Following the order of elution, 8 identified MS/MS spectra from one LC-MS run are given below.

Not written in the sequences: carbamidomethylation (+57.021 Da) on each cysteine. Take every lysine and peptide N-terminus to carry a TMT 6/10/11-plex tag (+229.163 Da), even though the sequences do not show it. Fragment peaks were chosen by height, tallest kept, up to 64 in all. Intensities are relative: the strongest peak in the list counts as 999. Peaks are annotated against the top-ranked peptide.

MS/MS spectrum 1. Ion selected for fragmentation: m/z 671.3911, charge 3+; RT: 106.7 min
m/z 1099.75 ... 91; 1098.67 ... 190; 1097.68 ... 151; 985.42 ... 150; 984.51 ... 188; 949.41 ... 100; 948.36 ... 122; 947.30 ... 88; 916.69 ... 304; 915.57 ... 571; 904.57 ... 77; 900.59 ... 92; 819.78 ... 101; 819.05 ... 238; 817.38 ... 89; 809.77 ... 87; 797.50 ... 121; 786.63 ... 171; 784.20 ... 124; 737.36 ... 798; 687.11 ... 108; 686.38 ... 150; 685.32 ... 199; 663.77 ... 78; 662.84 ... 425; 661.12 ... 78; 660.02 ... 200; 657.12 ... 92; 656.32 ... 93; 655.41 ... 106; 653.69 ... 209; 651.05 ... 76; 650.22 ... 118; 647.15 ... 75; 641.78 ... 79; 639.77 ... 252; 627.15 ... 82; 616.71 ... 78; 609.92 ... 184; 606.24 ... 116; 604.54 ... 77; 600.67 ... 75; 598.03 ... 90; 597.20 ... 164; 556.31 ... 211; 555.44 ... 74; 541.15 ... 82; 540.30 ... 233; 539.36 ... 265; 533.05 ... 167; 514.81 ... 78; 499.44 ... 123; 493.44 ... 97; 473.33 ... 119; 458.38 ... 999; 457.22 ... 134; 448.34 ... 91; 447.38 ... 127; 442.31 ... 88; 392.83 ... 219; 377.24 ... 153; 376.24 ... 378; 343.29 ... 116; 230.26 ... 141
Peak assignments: y1 (376.24); y2 (447.38); b7 2+ (457.22); y6 2+ (458.38); b3 (499.44); y7 2+ (514.81); b5 (685.32); b14 2+ (819.05); y6 (915.57); y6 isotope (916.69); b8 (984.51); b8 isotope (985.42); b9 (1097.68)
Suggested sequence: VVAADVEAIPFSHAK
Chance of being right: 99%
Lower-ranked matches: -
Source protein: Uncharacterized protein (PAPYR_2234, A0ABQ8URQ0) | Precursor neutral mass: 2011.151 Da

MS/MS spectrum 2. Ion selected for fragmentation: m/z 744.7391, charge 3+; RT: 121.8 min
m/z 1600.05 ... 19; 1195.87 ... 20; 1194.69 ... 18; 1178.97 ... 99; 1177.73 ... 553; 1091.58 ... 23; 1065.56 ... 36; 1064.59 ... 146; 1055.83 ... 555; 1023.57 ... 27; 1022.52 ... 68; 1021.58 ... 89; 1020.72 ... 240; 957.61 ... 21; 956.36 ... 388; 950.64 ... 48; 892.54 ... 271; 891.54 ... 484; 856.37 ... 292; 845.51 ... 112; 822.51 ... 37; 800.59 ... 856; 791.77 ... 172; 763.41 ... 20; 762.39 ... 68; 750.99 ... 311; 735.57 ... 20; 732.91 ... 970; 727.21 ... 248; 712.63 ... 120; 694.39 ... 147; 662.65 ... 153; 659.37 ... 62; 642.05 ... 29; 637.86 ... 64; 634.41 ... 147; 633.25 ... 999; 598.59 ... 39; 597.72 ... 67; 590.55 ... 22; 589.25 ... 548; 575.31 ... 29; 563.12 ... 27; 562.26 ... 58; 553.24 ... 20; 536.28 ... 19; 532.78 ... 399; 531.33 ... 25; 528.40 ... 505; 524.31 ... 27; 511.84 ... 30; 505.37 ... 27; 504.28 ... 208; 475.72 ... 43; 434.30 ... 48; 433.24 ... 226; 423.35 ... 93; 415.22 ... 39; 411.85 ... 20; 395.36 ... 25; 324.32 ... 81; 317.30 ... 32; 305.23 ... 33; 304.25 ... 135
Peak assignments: y5 2+ (317.30); b5 2+ (411.85); y7 2+ (423.35); b7 2+ (504.28); y9 2+ (528.40); b3 (531.33); b8 2+ (532.78); y4 (536.28); b9 2+ (589.25); y5 (633.25); y5 isotope (634.41); b10 2+ (637.86); y12 2+ (642.05); b4 (659.37); b11 2+ (694.39); b12 2+ (750.99); b13-H2O 2+ (791.77); b13 2+ (800.59); b5 (822.51); y7 (845.51); b6 (950.64); b17-H2O 2+ (1020.72); y9 (1055.83); b8 (1064.59); b8 isotope (1065.56); b9 (1177.73); b13 (1600.05)
Suggested sequence: TTVQYQGGLPLLVPCSNR
Chance of being right: 99%
Lower-ranked matches: -
Source protein: E3 ubiquitin-protein ligase HERC2 (PAPYR_6903, A0ABQ8UH86) | Precursor neutral mass: 2231.195 Da

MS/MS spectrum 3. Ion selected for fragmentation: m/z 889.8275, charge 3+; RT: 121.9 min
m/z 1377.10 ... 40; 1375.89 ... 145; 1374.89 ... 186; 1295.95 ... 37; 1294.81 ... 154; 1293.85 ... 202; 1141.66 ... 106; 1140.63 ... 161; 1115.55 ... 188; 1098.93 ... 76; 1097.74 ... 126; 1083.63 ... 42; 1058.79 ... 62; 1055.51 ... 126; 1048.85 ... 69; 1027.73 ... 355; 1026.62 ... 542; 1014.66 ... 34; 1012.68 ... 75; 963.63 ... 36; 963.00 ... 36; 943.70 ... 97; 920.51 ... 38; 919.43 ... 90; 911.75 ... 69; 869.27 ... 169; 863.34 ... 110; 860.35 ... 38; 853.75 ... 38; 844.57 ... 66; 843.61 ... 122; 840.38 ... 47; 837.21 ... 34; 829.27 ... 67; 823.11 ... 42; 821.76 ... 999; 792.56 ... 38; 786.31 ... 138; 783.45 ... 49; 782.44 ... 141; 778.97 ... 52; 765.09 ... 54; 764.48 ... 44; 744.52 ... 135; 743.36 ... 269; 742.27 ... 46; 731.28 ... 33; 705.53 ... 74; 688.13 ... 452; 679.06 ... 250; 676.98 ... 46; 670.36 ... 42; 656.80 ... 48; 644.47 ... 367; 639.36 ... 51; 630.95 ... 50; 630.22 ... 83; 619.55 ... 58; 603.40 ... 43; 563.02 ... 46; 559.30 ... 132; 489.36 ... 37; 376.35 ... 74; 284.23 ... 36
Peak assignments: b3 (559.30); b4 or y12-H2O 2+ (630.22); y12 2+ (639.36); y13-H2O 2+ (679.06); y13 2+ (688.13); b5 (743.36); b5 isotope (744.52); y7 (782.44); y7 isotope (783.45); y15 2+ (786.31); y16 2+ (821.76); b6 (840.38); b17 2+ (943.70); y19 2+ (963.00); y9 (1012.68); b8 (1026.62); b8 isotope (1027.73); b19 2+ (1048.85); y21 2+ (1055.51); y10 (1083.63); b9 (1097.74); b9 isotope (1098.93); y11 (1140.63); y11 isotope (1141.66); b11 (1293.85); b11 isotope (1294.81); y13 (1374.89); y13 isotope (1375.89)
Suggested sequence: TLDALPADAPVPHGATEPLVNLAR
Chance of being right: 99%
Lower-ranked matches: -
Source protein: ADP-ribosylation/crystallin J1 (PAPYR_6986, A0ABQ8UE06) | Precursor neutral mass: 2666.461 Da

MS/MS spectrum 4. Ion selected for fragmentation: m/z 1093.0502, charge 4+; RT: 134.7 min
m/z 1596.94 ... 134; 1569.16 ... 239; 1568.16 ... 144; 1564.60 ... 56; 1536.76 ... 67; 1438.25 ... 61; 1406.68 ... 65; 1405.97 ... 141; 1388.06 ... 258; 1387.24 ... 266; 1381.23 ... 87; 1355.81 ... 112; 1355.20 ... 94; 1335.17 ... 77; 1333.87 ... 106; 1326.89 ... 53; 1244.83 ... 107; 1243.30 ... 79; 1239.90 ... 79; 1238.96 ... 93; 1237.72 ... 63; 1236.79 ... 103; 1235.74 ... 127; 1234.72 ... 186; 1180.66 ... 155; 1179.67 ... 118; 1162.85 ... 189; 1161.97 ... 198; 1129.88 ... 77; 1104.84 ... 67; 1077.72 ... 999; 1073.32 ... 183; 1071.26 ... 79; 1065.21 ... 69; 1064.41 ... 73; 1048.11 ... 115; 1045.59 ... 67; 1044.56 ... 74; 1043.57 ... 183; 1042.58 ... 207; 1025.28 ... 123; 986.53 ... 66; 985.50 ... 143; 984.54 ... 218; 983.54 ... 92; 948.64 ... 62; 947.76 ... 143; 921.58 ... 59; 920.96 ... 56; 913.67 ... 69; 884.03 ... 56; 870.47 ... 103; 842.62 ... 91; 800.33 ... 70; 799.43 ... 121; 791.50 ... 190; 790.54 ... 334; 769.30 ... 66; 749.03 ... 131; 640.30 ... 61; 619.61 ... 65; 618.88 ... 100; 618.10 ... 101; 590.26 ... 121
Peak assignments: b8 2+ (590.26); y8 2+ (618.10); y3 (640.30); b11 2+ (749.03); y4 (769.30); b12-H2O 2+ (790.54); b12 2+ (799.43); b5 (842.62); y5 (870.47); b6 (913.67); b15 2+ (947.76); y6 (984.54); y6 isotope (985.50); b7 (1042.58); y25 3+ (1064.41); b8 (1179.67); y8 (1234.72); y8 isotope (1235.74); y18 2+ (1238.96); b20 2+ (1243.30); y9 or b10 (1333.87); b25 2+ (1568.16)
Suggested sequence: LQELEAEHGPYTPAQAEIDYQM(+15.99)YLVHINTEYTK
Chance of being right: 99%
Lower-ranked matches: -
Source protein: Trehalase (PAPYR_6111, A0ABQ8UFV5) | Precursor neutral mass: 4368.172 Da

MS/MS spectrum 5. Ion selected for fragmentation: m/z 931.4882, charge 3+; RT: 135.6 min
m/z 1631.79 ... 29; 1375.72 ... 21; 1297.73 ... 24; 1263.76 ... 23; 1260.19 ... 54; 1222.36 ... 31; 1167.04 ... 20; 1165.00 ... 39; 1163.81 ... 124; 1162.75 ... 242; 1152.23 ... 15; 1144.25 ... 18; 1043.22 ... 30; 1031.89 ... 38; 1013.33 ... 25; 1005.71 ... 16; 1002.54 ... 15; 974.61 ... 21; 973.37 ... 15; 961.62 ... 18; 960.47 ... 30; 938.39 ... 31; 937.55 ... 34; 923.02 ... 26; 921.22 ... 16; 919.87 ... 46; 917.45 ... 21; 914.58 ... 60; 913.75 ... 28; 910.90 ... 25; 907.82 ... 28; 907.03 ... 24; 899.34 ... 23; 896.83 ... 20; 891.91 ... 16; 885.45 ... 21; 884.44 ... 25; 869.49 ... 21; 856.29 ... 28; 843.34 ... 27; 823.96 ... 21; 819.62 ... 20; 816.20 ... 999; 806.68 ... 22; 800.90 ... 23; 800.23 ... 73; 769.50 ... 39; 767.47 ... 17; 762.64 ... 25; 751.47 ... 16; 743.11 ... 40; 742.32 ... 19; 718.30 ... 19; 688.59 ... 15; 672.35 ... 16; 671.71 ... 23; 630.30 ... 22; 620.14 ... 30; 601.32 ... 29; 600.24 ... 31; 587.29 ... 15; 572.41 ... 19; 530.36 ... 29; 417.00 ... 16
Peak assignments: b5 (769.50); y16 2+ (816.20); b7 (937.55); y10 (960.47); y10 isotope (961.62); b9 (1162.75); b9 isotope (1163.81)
Suggested sequence: LPLTDPAPQPPPMTFPTAAGTSEAR
Chance of being right: 90%
Lower-ranked matches: -
Source protein: U3 small nucleolar RNA-associated protein 21 (PAPYR_10225, A0ABQ8U6E8) | Precursor neutral mass: 2791.443 Da

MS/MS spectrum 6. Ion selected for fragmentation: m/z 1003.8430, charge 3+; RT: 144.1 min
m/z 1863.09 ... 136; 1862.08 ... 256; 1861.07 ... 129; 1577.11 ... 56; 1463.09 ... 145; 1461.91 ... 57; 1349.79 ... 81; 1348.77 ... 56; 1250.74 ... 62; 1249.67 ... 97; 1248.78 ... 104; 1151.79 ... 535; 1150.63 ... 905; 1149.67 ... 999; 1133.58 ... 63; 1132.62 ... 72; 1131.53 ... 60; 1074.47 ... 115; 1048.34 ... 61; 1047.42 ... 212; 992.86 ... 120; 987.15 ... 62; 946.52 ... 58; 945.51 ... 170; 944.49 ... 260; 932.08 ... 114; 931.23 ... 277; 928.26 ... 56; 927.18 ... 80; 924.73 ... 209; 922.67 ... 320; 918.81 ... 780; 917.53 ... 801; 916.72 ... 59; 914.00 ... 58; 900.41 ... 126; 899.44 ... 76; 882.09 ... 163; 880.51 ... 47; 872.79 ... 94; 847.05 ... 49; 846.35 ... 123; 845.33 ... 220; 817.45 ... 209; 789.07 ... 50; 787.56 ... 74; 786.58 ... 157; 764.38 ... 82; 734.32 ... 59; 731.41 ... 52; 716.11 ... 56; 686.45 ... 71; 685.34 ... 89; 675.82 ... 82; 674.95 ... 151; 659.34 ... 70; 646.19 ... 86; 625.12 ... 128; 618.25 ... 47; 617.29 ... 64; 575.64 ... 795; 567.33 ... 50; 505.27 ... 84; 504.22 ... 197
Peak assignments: y4 (504.22); y4 isotope (505.27); y9 2+ (575.64); y5 (617.29); y10 2+ (625.12); b10 2+ (674.95); b4 (685.34); y6 (764.38); b5 (786.58); b5 isotope (787.56); b14-H2O 2+ (872.79); b6 (917.53); y7 (924.73); b15 2+ (931.23); y18 2+ (1047.42); y9-H2O (1131.53); y9-NH3 (1132.62); y9-NH3 isotope (1133.58); y9 (1149.67); y9 isotope (1150.63); y10 (1248.78); y10 isotope (1249.67); b10 (1348.77); b11 (1461.91); b15 (1861.07)
Suggested sequence: LQTLTMPGNYLNGEVPQCFITNNR
Chance of being right: 90%
Lower-ranked matches: -
Source protein: Leucine rich repeat domain protein (PAPYR_1055, A0ABQ8V017) | Precursor neutral mass: 3008.507 Da

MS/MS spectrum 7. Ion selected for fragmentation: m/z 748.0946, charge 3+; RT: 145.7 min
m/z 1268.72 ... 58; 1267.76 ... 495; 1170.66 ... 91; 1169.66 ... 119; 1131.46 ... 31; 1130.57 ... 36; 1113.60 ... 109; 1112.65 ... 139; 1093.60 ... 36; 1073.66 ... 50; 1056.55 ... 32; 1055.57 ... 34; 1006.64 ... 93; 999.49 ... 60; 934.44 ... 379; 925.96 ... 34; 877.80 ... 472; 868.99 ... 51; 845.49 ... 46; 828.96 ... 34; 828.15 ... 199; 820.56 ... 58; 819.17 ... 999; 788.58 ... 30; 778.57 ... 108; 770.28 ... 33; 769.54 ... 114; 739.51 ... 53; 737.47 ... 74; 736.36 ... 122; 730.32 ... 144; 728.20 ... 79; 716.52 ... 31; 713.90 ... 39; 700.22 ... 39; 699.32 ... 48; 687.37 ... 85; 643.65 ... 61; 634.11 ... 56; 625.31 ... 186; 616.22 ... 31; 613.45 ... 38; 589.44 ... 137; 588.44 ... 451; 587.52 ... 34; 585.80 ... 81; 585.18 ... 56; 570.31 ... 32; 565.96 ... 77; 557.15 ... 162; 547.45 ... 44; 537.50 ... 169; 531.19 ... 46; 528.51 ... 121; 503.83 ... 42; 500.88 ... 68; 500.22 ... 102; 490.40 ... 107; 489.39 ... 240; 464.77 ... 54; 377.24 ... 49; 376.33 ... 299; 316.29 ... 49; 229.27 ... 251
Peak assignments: y1 (376.33); y1 isotope (377.24); y2 (489.39); y2 isotope (490.40); y8-H2O 2+ (528.51); b2 (531.19); y8 2+ (537.50); b8 2+ or y9-H2O 2+ (557.15); y9 2+ (565.96); b9 2+ (585.80); y3 (588.44); y3 isotope (589.44); y10-H2O 2+ (613.45); b10 2+ (634.11); b13-H2O 2+ (769.54); b13 2+ (778.57); y5 (788.58); b14-H2O 2+ (819.17); b14 2+ (828.15); y6 (845.49); b15 2+ (877.80); b16 2+ (934.44); b7 (999.49); y8 (1073.66); b8 (1112.65); b8 isotope (1113.60); y9 (1130.57); y9 isotope (1131.46); b9 (1169.66); b9 isotope (1170.66)
Suggested sequence: WDPATQALGPMGTVVLK
Chance of being right: 99%
Lower-ranked matches: -
Source protein: Ubiquitin carboxyl-terminal hydrolase 47 C-terminal domain-containing protein (PAPYR_2407, A0ABQ8UQB4) | Precursor neutral mass: 2241.262 Da

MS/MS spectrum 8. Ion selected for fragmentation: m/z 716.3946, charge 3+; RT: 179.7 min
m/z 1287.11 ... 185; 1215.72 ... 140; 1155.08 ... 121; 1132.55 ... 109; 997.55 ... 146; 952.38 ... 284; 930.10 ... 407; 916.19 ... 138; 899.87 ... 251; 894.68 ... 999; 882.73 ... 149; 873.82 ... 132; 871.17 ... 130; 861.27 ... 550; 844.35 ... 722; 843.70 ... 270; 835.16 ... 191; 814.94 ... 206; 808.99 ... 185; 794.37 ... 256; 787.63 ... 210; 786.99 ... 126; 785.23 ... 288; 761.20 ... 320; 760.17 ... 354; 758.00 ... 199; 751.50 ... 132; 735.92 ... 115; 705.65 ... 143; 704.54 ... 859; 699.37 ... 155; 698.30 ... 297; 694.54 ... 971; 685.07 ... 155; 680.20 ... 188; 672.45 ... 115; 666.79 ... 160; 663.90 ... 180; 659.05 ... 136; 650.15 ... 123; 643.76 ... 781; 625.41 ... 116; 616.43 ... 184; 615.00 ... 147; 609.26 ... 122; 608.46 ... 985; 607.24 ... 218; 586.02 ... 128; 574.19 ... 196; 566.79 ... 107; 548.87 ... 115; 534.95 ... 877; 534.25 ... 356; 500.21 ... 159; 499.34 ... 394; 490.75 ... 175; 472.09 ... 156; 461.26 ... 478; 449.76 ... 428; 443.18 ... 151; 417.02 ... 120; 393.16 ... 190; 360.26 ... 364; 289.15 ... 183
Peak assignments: y2 (289.15); y3 (360.26); y4-H2O (443.18); b7 2+ (449.76); y4 (461.26); b8 2+ (499.34); b9 2+ (534.95); y5 (574.19); b4 (586.02); b10 2+ (608.46); y12 2+ (625.41); b11 2+ (643.76); b12 2+ (694.54); y7 (760.17); b6 (785.23); b14 2+ (787.63); b15 2+ (844.35); y8 (861.27); y17 2+ (873.82); b16 2+ (894.68); b17 2+ (930.10); b8 (997.55); b10 (1215.72)
Suggested sequence: GDLAAQLVAFATGELTANR
Chance of being right: 99%
Lower-ranked matches: -
Source protein: Uncharacterized protein (PAPYR_7483, A0ABQ8UD57) | Precursor neutral mass: 2146.162 Da

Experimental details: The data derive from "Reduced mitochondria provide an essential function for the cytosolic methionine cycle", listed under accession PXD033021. Source organism: Paratrimastix pyriformis. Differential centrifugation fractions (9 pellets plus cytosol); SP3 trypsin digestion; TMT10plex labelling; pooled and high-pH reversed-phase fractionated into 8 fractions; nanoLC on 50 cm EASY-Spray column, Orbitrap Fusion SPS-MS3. Conditions of this sample: material: cells; tmt channels: differential centrifugation subcellular fractions (LOPIT). The digest was prepared with trypsin. MS2 spectra: CID, acquired on Orbitrap Fusion. Fragments were measured at unit resolution, so match them within 0.5 m/z.